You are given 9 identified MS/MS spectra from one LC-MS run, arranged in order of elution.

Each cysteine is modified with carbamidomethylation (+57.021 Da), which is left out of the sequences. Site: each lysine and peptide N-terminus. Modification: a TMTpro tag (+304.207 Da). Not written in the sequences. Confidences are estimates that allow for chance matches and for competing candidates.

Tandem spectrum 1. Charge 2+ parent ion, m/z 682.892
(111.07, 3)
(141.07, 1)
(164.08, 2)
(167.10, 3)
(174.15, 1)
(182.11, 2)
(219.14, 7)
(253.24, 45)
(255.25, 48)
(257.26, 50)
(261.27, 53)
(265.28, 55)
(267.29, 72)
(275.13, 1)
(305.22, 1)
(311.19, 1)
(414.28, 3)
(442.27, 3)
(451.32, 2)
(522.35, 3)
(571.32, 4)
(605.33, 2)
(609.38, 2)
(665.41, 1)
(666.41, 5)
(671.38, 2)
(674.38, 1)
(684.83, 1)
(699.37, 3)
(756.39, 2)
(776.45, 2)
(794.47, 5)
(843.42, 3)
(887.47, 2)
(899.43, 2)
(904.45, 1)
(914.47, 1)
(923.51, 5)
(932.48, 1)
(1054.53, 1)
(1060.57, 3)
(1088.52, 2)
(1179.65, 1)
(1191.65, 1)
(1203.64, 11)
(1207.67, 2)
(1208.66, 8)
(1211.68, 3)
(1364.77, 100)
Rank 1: HEQGSAK
Est. probability: 0.90
Mods: only the fixed ones
Calculated mass: 1363.7705 Da
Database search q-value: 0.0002
Fragment annotation:
451.32  y1
522.35  y2
609.38  y3
666.41  y4
794.47  y5
923.51  y6
442.27  b1
571.32  b2
699.37  b3
756.39  b4
843.42  b5
914.47  b6
776.45  y5-H2O
414.28  a1
671.38  a3
674.38  prec-NH3++
1364.77  prec

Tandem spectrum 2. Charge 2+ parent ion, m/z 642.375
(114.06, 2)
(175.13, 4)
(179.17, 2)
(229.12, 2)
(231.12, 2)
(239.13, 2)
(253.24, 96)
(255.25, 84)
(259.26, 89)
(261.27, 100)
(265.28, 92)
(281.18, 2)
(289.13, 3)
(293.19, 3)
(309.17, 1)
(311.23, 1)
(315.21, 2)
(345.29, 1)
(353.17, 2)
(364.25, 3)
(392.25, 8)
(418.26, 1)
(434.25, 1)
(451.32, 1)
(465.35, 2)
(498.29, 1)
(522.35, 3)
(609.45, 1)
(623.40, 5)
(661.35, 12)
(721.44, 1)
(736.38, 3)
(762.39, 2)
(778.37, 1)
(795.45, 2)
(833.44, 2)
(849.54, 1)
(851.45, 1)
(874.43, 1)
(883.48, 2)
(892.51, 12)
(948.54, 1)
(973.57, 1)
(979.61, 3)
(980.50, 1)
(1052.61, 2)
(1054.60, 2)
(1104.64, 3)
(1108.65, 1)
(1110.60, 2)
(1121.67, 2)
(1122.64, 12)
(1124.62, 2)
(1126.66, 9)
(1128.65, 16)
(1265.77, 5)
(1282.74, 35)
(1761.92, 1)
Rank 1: SPGDTAK
Est. probability: 0.90
Mods: only the fixed ones
Calculated mass: 1282.7378 Da
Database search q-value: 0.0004
Fragment annotation:
451.32  y1
522.35  y2
623.40  y3
795.45  y5
892.51  y6
392.25  b1
661.35  b4
762.39  b5
364.25  a1

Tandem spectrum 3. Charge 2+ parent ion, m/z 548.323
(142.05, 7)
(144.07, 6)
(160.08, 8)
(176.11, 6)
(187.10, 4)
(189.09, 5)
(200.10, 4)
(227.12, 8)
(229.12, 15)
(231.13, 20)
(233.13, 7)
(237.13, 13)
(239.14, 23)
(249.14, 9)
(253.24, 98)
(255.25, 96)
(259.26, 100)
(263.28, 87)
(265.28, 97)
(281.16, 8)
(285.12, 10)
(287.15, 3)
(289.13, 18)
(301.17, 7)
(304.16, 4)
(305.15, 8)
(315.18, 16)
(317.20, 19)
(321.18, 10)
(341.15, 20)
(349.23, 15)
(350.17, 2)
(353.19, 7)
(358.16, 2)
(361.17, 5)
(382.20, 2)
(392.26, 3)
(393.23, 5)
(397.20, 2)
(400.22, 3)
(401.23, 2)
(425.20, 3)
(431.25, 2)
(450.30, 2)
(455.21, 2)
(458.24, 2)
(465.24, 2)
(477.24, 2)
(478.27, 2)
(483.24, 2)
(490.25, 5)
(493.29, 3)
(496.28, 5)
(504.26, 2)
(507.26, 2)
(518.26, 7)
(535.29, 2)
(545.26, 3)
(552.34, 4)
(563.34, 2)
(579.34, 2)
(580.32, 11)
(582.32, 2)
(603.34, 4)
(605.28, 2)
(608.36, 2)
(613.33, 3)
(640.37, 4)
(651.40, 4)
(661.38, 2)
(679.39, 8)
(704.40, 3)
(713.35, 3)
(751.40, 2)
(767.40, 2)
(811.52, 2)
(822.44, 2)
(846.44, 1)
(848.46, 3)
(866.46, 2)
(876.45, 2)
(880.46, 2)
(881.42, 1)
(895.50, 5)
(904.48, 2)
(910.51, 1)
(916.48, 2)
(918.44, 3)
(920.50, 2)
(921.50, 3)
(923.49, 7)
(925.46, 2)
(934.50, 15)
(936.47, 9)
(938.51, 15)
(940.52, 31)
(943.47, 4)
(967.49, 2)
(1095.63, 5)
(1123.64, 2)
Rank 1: STSVLER
Est. probability: 0.90
Mods: only the fixed ones
Calculated mass: 1094.6256 Da
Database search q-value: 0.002
Fragment annotation:
304.16  y2
603.34  y5
704.40  y6
493.29  b2
580.32  b3
679.39  b4
400.22  y3-NH3
661.38  b4-H2O
552.34  a3
651.40  a4
1095.63  prec

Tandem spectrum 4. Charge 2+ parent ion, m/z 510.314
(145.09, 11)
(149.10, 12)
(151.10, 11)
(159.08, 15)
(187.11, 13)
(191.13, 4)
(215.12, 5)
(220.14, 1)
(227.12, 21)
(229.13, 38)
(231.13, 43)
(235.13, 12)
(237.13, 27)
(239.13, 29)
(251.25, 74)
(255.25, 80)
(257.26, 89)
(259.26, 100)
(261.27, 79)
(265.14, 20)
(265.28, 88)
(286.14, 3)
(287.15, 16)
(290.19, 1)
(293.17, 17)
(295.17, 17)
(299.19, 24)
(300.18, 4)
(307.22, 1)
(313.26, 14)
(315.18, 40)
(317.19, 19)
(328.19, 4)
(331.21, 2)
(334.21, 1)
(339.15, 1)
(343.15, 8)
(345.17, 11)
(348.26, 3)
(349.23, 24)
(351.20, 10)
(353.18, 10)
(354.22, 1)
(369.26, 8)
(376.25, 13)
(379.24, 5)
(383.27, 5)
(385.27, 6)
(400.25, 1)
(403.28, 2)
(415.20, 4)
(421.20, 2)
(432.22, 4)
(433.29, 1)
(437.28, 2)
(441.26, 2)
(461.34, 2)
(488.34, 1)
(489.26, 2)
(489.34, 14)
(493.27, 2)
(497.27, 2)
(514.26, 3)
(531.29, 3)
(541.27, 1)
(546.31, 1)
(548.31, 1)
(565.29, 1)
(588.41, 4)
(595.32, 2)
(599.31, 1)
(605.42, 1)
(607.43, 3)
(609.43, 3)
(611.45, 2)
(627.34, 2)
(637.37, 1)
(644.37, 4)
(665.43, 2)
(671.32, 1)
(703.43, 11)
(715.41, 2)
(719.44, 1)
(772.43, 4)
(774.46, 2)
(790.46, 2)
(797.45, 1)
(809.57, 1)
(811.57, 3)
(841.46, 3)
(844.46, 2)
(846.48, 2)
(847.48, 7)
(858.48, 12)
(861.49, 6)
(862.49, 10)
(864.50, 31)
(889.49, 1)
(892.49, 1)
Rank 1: AIVDAAR
Est. probability: 0.90
Mods: only the fixed ones
Calculated mass: 1018.6096 Da
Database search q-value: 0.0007
Fragment annotation:
317.19  y3
432.22  y4
531.29  y5
644.37  y6
376.25  b1
489.34  b2
588.41  b3
703.43  b4
774.46  b5
229.13  y2-NH3
415.20  y4-NH3
514.26  y5-NH3
627.34  y6-NH3
348.26  a1
461.34  a2

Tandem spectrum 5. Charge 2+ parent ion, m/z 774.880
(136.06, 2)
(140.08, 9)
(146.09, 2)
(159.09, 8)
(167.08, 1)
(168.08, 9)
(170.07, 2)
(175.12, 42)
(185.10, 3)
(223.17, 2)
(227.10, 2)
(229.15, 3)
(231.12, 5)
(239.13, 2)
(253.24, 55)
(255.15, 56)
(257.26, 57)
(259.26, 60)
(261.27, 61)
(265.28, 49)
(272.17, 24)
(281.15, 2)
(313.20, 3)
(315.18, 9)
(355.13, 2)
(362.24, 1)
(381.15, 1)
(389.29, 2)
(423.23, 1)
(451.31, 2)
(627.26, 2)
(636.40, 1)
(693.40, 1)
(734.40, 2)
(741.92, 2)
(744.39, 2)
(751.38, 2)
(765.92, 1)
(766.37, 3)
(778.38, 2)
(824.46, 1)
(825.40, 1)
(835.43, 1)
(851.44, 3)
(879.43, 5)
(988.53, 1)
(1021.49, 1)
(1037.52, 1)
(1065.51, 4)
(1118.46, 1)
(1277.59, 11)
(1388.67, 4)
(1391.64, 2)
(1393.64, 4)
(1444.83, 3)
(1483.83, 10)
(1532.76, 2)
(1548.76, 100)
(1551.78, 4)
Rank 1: GQCQTWPDPR
Est. probability: 0.99
Mods: only the fixed ones
Calculated mass: 1547.7476 Da
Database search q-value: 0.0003
Fragment annotation:
175.12  y1
272.17  y2
362.24  b1
778.38  b4
879.43  b5
1065.51  b6
1277.59  b8
851.44  a5
1037.52  a6
766.37  prec-NH3++
1548.76  prec
159.09  imm. W

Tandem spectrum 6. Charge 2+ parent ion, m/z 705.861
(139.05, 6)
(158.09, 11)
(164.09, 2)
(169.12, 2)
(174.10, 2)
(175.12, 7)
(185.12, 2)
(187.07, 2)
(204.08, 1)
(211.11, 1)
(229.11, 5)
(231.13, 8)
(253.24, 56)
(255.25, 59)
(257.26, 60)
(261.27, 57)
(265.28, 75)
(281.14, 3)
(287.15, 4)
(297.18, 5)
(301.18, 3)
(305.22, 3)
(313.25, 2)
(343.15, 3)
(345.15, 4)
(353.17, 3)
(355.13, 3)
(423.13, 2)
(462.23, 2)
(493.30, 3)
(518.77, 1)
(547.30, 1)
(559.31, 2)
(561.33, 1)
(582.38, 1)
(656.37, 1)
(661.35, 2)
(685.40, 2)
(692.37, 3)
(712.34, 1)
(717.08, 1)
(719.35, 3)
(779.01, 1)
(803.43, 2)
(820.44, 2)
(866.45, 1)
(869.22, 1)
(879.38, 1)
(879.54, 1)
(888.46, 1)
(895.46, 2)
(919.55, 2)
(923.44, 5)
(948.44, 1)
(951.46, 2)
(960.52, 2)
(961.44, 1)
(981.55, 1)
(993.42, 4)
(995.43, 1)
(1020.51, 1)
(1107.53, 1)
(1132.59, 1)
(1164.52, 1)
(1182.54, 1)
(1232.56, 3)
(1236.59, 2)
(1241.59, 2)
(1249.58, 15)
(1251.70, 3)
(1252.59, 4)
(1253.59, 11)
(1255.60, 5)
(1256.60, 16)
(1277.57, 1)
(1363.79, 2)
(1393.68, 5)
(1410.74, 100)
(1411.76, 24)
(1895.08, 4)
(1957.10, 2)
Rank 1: INCCALAER
Est. probability: 0.90
Mods: only the fixed ones
Calculated mass: 1409.7080 Da
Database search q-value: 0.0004
Fragment annotation:
175.12  y1
559.31  y5
719.35  y6
879.38  y7
993.42  y8
692.37  b3
923.44  b5
1236.59  b8
158.09  y1-NH3
305.22  tag ion

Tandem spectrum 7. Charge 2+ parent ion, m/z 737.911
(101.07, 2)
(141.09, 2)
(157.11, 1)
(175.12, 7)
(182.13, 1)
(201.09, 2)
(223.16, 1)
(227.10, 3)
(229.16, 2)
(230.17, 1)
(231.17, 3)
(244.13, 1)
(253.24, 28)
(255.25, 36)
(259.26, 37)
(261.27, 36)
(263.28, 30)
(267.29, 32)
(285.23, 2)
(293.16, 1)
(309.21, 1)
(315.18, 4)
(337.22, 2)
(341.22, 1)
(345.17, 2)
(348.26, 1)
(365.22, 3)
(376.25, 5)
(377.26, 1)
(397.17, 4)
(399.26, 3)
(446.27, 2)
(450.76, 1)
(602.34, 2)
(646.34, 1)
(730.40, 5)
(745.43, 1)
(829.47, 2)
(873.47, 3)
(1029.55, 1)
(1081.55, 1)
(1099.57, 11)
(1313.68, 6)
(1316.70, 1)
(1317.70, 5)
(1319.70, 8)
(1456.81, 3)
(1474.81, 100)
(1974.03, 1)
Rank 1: APEQVAEIASR
Est. probability: 0.90
Mods: only the fixed ones
Calculated mass: 1473.8112 Da
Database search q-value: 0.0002
Fragment annotation:
175.12  y1
446.27  y4
646.34  y6
745.43  y7
873.47  y8
1099.57  y10
376.25  b1
602.34  b3
730.40  b4
829.47  b5
1029.55  b7
315.18  y3-H2O
1081.55  y10-H2O
348.26  a1
1474.81  prec
101.07  imm. Q

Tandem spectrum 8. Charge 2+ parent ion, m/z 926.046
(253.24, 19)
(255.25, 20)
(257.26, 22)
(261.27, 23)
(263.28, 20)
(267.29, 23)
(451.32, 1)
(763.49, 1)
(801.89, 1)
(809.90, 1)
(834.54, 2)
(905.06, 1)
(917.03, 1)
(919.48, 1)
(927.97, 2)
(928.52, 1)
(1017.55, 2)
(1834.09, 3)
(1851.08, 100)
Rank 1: EQNELVAQALK
Est. probability: 0.90
Mods: only the fixed ones
Calculated mass: 1850.0759 Da
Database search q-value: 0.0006
Fragment annotation:
451.32  y1
763.49  y4
834.54  y5
1017.55  b6
917.03  prec-H2O++
1851.08  prec

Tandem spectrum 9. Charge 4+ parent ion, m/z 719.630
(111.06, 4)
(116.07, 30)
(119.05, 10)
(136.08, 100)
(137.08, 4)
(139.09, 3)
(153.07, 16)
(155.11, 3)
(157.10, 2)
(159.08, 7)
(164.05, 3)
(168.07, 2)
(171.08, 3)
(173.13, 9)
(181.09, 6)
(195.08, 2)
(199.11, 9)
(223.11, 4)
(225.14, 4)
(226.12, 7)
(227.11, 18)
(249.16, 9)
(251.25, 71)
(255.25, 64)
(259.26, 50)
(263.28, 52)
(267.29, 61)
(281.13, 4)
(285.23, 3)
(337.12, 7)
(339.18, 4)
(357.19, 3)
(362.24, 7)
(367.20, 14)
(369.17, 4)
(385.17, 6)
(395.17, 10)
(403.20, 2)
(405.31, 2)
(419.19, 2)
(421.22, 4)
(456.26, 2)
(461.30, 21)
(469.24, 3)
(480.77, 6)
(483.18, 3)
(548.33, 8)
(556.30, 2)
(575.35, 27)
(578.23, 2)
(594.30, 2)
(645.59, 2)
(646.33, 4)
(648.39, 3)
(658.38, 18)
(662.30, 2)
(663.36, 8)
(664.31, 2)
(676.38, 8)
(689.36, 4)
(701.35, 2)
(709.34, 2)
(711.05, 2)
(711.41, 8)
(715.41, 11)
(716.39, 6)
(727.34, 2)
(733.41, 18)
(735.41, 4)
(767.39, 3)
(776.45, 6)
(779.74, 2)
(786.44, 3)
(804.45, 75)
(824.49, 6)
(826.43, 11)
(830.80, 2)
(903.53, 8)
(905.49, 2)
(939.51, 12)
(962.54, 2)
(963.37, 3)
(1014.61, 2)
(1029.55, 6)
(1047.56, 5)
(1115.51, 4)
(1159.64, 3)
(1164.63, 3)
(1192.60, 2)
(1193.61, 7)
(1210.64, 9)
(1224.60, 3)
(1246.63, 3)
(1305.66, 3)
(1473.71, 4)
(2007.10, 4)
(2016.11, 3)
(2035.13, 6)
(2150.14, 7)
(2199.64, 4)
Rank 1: GVNTGAVGSYIYDKDPEGTVQP
Est. probability: 0.90
Mods: only the fixed ones
Calculated mass: 2874.4896 Da
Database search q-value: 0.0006
Fragment annotation:
116.07  y1
362.24  b1
461.30  b2
575.35  b3
676.38  b4
733.41  b5
804.45  b6
903.53  b7
1047.56  b9
1210.64  b10
226.12  y2-H2O
658.38  b4-H2O
715.41  b5-H2O
716.39  b5-NH3
786.44  b6-H2O
1029.55  b9-H2O
1193.61  b10-NH3
2016.11  b14-H2O
776.45  a6
385.17  PEGT internal
663.36  DKD internal
824.49  IYDK internal
826.43  YDKD internal
136.08  imm. Y

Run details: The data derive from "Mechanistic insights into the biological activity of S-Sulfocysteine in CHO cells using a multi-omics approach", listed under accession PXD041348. Species of origin: Cricetulus griseus. Experimental condition: run type: fraction series; strain: CHO-K1 GS; material: cells; extract: tryptic peptides, high pH reversed-phase fraction; fraction: fraction 2. The protease used was trypsin. Acquisition was done on timsTOF Pro.